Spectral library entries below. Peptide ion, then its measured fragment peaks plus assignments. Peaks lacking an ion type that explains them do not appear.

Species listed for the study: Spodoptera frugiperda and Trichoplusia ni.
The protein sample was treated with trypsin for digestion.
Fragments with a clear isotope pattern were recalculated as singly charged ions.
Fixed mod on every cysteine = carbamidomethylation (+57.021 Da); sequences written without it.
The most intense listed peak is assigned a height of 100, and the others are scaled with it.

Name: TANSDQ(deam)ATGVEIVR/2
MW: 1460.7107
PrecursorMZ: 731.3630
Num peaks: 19
145.097 34 a2
173.092 28 b2
174.087 9 int(NS-CO)
175.119 17 y1
202.082 9 int(NS)
274.187 6 y2
287.136 4 b3
299.097 6 int(NSD-H2O)
317.111 5 int(NSD)
387.272 6 y3
471.184 6 b5-H2O
516.315 12 y4
672.406 61 y6
773.453 95 y7
844.492 100 y8
973.535 65 y9
1088.557 74 y10
1175.592 85 y11
1289.641 28 y12
Certainty: very strong, 99%

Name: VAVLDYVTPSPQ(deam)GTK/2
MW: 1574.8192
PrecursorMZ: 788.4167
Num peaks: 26
129.102 3 y1-H2O
136.075 7 immonium Y
143.118 6 a2
147.113 4 y1
171.113 50 b2
185.165 17 int(VL-CO)
199.108 3 int(TP)
213.160 12 int(VL)
248.160 3 y2
270.181 41 b3
305.183 7 y3
328.187 16 int(VLD)
392.183 5 int(LDY)
498.293 6 b5
513.269 16 y5-H2O
531.280 100 y5
618.312 16 y6
661.355 5 b6
697.360 12 y7-H2O
715.363 96 y7
798.402 4 y8-H2O
816.414 81 y8
915.484 34 y9
1078.548 25 y10
1193.570 56 y11
1306.650 18 y12
Certainty: very strong, 98%

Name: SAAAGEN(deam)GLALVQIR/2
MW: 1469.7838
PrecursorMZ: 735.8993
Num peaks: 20
131.081 7 a2
159.076 28 b2
175.118 8 y1
212.104 6 b3-H2O
230.113 44 b3
258.111 7 int(AGE)
273.154 5 a4
288.200 5 y2
301.153 5 b4
416.258 9 y3
515.331 9 y4
628.412 23 y5
699.452 45 y6
812.532 8 y7
869.557 44 y8
984.591 100 y9
1113.629 32 y10
1152.631 6 y11-H2O
1170.656 50 y11
1241.700 9 y12
Certainty: very strong, 99%

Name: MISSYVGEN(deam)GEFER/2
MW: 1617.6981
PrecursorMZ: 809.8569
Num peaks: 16
136.076 12 immonium Y
175.119 7 y1
217.137 69 a2
245.132 24 b2
320.126 8 int(SSY-H2O)
332.162 6 b3
338.134 7 int(SSY)
564.242 6 b5-H2O
637.293 58 y5
752.317 13 y6
881.370 6 y7
938.386 96 y8
1037.452 85 y9
1200.517 29 y10
1287.548 13 y11
1374.589 100 y12
Certainty: very strong, 99%